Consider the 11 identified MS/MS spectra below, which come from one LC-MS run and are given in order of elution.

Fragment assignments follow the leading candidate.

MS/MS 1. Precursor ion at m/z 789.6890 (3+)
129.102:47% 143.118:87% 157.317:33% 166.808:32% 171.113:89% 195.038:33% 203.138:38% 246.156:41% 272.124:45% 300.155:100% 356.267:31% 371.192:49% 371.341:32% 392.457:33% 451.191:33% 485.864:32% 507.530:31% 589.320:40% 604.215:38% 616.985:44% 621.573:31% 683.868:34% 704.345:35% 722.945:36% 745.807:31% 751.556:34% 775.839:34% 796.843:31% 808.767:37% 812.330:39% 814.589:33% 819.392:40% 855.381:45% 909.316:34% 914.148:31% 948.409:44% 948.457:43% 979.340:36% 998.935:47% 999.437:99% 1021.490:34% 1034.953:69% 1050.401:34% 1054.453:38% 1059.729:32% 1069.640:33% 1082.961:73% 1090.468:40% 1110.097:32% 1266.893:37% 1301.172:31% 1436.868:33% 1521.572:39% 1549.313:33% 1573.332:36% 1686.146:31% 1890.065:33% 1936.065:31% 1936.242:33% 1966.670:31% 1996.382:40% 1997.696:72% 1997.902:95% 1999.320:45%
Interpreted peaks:
300.155 → b3
999.437 → y19++ isotope
171.113 → b2
143.118 → a2
1082.961 → b21++
371.192 → b4
998.935 → y19++
855.381 → y16++
272.124 → int(AEA)
948.409 → y18++
589.320 → y5
1090.468 → y10-H2O
203.138 → y2
704.345 → y6
796.843 → b16++
Likeliest peptide: VAEATADAGKDTEM(+15.99)ADADEKEIA (prob. 0.90)
PTMs: oxidation on M14
Matched intensity: 32%
Protein: DEK-C domain-containing protein (CHLRE_12g513150v5, A8JH97)
Neutral mass: 2366.045 Da
Residues the ladder does not order: V1-A2, A6-D7, A8-D16, E19-E21, I22-A23

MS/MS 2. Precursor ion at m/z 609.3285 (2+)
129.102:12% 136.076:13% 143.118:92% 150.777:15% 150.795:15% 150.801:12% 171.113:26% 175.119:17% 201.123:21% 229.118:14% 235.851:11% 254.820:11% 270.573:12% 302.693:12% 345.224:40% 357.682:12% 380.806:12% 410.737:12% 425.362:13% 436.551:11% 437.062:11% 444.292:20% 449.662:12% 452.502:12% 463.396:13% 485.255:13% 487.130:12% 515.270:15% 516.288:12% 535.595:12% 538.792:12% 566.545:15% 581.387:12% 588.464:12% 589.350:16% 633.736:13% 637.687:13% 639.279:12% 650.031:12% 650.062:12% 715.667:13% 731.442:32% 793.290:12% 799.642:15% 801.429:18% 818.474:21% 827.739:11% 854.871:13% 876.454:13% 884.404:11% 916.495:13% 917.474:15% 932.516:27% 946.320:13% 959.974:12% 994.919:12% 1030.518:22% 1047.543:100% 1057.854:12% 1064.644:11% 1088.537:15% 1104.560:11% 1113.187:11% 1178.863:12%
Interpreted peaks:
1047.543 → y10
143.118 → a2
345.224 → y3
731.442 → y7
932.516 → y9
171.113 → b2
1030.518 → y10-NH3
818.474 → y8
444.292 → y4
175.119 → y1
515.270 → y10-H2O++
Likeliest peptide: AVDNSSTVVGLR (prob. 0.99)
PTMs: none
Matched intensity: 38%
Protein: Proteasome subunit alpha type-3 (CHLRE_14g619550v5, A8HP17)
Neutral mass: 1216.642 Da
Residues the ladder does not order: A1-V2, S6-V8, G10-L11

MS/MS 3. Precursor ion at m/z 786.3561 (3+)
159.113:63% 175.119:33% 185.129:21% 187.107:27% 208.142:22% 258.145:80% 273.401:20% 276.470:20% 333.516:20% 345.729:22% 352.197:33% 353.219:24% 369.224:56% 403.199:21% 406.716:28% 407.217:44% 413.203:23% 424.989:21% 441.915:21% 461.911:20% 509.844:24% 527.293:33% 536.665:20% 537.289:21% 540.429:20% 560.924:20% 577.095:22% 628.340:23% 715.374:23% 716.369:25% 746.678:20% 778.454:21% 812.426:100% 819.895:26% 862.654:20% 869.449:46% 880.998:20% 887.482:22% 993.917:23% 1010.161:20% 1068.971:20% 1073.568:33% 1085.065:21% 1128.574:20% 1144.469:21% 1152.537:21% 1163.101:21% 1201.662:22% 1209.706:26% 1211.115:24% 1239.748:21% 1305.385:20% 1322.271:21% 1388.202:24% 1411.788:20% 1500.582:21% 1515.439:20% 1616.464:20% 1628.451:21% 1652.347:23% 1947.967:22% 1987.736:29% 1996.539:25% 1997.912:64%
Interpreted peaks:
812.426 → y8
258.145 → b3
159.113 → a2
369.224 → y3
869.449 → y9
175.119 → y1
527.293 → y5
352.197 → y3-NH3
406.716 → y8++
187.107 → b2
353.219 → b4-H2O
628.340 → y6
715.374 → y7
993.917 → y20++
Likeliest peptide: SVALYGDM(+15.99)SSTESGSGPSTSAPPR (prob. 0.90)
PTMs: oxidation on M8
Matched intensity: 34%
Protein: EF-hand domain-containing protein (CHLRE_03g197500v5, A0A2K3DYQ5)
Neutral mass: 2356.046 Da
Residues the ladder does not order: S1-V2, Y5-S15, S20-A21

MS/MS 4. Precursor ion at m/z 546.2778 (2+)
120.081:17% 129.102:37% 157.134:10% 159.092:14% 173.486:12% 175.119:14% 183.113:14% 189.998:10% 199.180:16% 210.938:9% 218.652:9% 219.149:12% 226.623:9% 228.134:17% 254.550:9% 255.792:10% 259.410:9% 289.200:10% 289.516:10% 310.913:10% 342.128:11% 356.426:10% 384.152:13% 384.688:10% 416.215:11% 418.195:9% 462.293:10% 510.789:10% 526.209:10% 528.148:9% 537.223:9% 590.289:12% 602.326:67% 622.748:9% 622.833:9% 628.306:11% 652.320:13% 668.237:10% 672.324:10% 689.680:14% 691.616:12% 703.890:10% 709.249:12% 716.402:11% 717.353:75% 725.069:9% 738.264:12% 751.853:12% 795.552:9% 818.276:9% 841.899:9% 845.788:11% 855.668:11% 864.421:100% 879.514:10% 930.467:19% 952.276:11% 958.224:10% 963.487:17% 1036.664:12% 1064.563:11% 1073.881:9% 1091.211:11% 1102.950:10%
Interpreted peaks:
864.421 → y7
717.353 → y6
602.326 → y5
120.081 → imm. F
228.134 → b3
963.487 → y8
175.119 → y1
Likeliest peptide: GAVFDGEQLR (prob. 0.99)
PTMs: none
Matched intensity: 32%
Protein: pyridoxal kinase (CHLRE_03g173800v5, A0A2K3DX85)
Neutral mass: 1090.541 Da
Residues the ladder does not order: G1-A2, G6-L9

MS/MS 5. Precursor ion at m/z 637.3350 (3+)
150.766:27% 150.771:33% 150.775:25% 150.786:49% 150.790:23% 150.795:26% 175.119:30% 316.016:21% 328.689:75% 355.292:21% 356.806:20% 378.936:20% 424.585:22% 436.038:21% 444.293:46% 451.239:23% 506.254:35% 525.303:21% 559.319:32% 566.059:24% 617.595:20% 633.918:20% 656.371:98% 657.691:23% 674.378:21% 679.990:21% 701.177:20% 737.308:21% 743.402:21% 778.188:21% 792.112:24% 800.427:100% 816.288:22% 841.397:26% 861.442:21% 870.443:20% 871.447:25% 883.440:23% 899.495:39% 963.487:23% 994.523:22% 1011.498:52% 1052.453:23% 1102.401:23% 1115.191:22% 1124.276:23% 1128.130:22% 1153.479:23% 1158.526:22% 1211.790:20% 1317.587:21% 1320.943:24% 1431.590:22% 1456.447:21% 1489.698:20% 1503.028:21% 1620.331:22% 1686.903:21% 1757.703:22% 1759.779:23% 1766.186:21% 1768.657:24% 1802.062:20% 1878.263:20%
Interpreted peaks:
800.427 → y8
656.371 → y6
328.689 → y6++
1011.498 → b11
444.293 → y4
899.495 → y9
506.254 → b11++
559.319 → y5
175.119 → y1
883.440 → b10
743.402 → y7
861.442 → y18-H2O++
870.443 → y18++
Likeliest peptide: VAAAFHATGGQVGSPDGVLR (prob. 0.90)
PTMs: none
Matched intensity: 34%
Protein: SnoaL-like domain-containing protein (CHLRE_11g478100v5, A8J728)
Neutral mass: 1908.983 Da
Residues the ladder does not order: V1-A2, A3-G10, G17-L19

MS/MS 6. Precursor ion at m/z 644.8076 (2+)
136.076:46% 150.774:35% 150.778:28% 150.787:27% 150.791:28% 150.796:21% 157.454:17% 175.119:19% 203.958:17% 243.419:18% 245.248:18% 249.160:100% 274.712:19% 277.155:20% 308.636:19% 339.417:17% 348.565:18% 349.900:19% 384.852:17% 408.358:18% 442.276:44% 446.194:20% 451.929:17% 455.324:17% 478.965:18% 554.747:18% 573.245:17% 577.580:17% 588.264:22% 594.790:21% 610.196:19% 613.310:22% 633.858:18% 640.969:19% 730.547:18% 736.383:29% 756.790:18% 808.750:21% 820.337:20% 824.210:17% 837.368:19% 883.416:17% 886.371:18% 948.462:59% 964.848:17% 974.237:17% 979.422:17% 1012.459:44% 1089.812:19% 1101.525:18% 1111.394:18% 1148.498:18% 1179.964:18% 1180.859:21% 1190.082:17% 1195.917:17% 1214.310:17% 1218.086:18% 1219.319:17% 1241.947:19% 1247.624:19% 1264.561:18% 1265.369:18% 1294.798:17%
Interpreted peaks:
249.160 → a2
948.462 → y8-CH4SO
136.076 → imm. Y
442.276 → y4
1012.459 → y8
736.383 → y6
588.264 → y9++
277.155 → b2
175.119 → y1
883.416 → y7
Likeliest peptide: LYEM(+15.99)FM(+15.99)GPLR (prob. 0.99)
PTMs: oxidation on M4 and oxidation on M6
Matched intensity: 28%
Protein: leucine--tRNA ligase (CHLRE_13g578451v5, A0A2K3D070)
Neutral mass: 1287.601 Da
Residues the ladder does not order: F5-M6, G7-L9

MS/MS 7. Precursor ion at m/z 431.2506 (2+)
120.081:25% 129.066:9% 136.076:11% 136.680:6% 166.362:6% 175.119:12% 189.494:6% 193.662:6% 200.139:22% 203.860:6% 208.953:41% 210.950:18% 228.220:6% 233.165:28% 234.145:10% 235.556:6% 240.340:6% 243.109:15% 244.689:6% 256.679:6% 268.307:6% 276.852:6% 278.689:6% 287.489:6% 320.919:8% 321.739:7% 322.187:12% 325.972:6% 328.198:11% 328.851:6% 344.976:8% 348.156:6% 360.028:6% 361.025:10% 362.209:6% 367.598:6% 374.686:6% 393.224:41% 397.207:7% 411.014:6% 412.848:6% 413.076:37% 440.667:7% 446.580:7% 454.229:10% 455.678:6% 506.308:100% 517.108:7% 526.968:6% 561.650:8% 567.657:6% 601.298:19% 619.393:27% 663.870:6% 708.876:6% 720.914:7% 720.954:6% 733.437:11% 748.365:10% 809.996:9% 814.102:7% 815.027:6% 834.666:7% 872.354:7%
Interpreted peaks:
506.308 → y4
393.224 → y3
619.393 → y5
120.081 → imm. F
243.109 → b3
175.119 → y1
322.187 → y2
733.437 → y6
129.066 → b2
Likeliest peptide: GANILAFR (prob. 0.99)
PTMs: none
Matched intensity: 33%
Protein: Flagellar associated protein (CHLRE_12g487700v5, A0A2K3D2B3)
Neutral mass: 860.487 Da
Residues the ladder does not order: G1-A2
Further peaks fit a co-eluting peptide: LFFGYSK (2+, m/z 431.23): y2 234.145, y3 397.207, y4 454.229, y5 601.298, y6 748.365

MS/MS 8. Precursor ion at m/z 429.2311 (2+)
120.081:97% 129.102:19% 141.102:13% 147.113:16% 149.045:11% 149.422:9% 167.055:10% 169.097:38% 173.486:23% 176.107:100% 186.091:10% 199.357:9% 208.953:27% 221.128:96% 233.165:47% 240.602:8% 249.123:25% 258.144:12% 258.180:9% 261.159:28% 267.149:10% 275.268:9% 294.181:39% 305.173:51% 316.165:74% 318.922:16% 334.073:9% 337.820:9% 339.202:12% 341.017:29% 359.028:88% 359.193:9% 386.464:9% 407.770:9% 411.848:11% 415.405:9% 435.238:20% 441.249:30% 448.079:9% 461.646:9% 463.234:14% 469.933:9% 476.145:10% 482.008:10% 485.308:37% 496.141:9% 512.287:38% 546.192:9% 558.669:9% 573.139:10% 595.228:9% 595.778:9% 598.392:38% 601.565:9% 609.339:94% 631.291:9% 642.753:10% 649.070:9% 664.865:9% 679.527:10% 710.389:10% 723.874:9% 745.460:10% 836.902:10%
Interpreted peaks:
120.081 → imm. F
221.128 → a2
609.339 → y5
316.165 → int(PAF)
305.173 → y5++
294.181 → y2
512.287 → y4
441.249 → y3
249.123 → b2
129.102 → y1-H2O
147.113 → y1
463.234 → int(PAFF)
710.389 → y6
Likeliest peptide: FTPAFFK (prob. 0.99)
PTMs: none
Matched intensity: 41%
Protein: Uncharacterized protein (CHLRE_13g579550v5, A8HTQ3)
Neutral mass: 856.448 Da
Residues the ladder does not order: none

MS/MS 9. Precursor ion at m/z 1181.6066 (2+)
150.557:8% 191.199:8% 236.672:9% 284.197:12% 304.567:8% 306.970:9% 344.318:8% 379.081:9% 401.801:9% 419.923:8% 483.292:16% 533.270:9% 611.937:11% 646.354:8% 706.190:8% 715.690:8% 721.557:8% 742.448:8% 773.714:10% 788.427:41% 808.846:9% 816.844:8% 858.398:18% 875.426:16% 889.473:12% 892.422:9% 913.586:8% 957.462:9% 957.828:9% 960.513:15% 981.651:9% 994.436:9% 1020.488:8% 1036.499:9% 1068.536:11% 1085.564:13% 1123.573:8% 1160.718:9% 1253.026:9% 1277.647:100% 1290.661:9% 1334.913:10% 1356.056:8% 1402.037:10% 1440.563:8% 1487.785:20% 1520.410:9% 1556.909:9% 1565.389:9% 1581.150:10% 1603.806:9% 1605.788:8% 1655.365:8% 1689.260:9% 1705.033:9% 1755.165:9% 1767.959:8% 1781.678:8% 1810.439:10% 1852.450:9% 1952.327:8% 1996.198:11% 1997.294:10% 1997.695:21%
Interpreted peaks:
1277.647 → y12
788.427 → y7
1487.785 → y14
858.398 → b8-NH3
483.292 → b5
875.426 → b8
960.513 → y9
1085.564 → b10
284.197 → b3
889.473 → y8
1068.536 → b10-NH3
646.354 → b6
1123.573 → y10
Likeliest peptide: VIAQAYDNPIPGYATPTTSNLR (prob. 0.90)
PTMs: none
Matched intensity: 38%
Protein: Alpha-1,4 glucan phosphorylase (PHOA, Q2VA40)
Neutral mass: 2361.199 Da
Residues the ladder does not order: V1-A3, Q4-A5, D7-N8, P9-I10, P11-G12, P16-R22

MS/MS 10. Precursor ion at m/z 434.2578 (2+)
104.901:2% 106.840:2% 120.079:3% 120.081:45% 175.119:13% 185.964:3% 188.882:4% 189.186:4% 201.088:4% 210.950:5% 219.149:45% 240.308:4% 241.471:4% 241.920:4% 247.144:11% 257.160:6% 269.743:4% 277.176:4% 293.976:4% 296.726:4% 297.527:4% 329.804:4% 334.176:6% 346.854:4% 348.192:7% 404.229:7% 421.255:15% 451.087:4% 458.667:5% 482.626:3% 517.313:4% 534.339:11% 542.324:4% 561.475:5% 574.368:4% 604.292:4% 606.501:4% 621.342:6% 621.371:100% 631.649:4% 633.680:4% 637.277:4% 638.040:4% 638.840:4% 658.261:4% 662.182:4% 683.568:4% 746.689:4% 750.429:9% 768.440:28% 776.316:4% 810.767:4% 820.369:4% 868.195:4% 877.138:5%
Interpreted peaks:
621.371 → y5
219.149 → a2
120.081 → imm. F
768.440 → y6
421.255 → y3
175.119 → y1
534.339 → y4
247.144 → b2
750.429 → y6-H2O
404.229 → y3-NH3
348.192 → int(FSL)
257.160 → y2-NH3
334.176 → b3
517.313 → y4-NH3
Likeliest peptide: VFSLFVR (prob. 0.99)
PTMs: none
Matched intensity: 65%
Neutral mass: 866.501 Da
Residues the ladder does not order: F5-V6

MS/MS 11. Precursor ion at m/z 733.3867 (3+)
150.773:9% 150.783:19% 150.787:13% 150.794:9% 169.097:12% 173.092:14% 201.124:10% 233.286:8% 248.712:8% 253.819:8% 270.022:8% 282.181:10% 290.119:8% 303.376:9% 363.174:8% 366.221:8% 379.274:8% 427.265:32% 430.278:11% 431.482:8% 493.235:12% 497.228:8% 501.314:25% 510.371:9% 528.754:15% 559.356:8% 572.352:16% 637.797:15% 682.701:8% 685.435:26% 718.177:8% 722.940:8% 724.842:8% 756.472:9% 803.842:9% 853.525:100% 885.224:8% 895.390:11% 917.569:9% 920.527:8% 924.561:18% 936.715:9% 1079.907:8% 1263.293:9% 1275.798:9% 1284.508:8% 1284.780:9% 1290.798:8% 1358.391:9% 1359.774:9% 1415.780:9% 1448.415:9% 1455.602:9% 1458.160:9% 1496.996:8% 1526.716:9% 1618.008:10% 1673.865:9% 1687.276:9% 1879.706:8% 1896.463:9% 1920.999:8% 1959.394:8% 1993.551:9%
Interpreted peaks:
853.525 → y9
427.265 → y9++
685.435 → y7
501.314 → y5
924.561 → y10
572.352 → y6
430.278 → y4
282.181 → int(PAL)
201.124 → a2
756.472 → y8
Likeliest peptide: LDFSDNPLTAEAAPALAAALAR (prob. 0.90)
PTMs: none
Matched intensity: 34%
Protein: Uncharacterized protein (CHLRE_11g479250v5, A0A2K3D8J9)
Neutral mass: 2197.138 Da
Residues the ladder does not order: L1-A12, A19-R22

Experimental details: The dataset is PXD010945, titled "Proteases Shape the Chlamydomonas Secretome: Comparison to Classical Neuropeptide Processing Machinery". The sample originates from Chlamydomonas reinhardtii. Recorded for this sample: material: soluble secretome of mating gametes; extract: SDS-PAGE gel slice, tryptic digest. Proteolysis: trypsin. Instrument: Orbitrap Fusion.